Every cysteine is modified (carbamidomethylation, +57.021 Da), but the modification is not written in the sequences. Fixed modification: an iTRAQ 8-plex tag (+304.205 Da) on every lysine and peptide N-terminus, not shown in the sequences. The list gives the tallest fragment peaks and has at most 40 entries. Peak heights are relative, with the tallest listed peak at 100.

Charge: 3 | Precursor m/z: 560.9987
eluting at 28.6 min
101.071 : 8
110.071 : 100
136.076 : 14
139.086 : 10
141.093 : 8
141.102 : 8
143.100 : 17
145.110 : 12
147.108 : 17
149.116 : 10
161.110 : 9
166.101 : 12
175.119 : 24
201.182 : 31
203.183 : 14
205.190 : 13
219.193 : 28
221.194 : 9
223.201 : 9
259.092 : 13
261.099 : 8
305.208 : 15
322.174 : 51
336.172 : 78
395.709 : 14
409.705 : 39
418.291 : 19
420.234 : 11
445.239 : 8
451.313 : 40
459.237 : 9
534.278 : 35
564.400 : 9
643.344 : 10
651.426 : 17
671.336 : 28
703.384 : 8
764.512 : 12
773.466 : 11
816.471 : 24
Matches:
  N[+0.9840]GGHFVISIK 99%
Modified residues: deamidation on N1 | Molecular formula: C63[13C]14H125N19[15N]2O20 | Calculated monoisotopic mass: 1679.9820 Da | Explained intensity: 50% | Order not shown by the fragments: none
Annotated peaks: 451.313 y1 +K | 564.400 y2 +I | 651.426 y3 +S | 764.512 y4 +I | 420.234 b1 +N[+0.9840] | 534.278 b3 +GG | 671.336 b4 +H | 336.172 b4++ | 409.705 b5++ +F | 459.237 b6++ +V | 643.344 a4 | 110.071 H immonium | 305.208 intact tag

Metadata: The protein sample was treated with trypsin for digestion. Measurements were performed with Q Exactive as the instrument.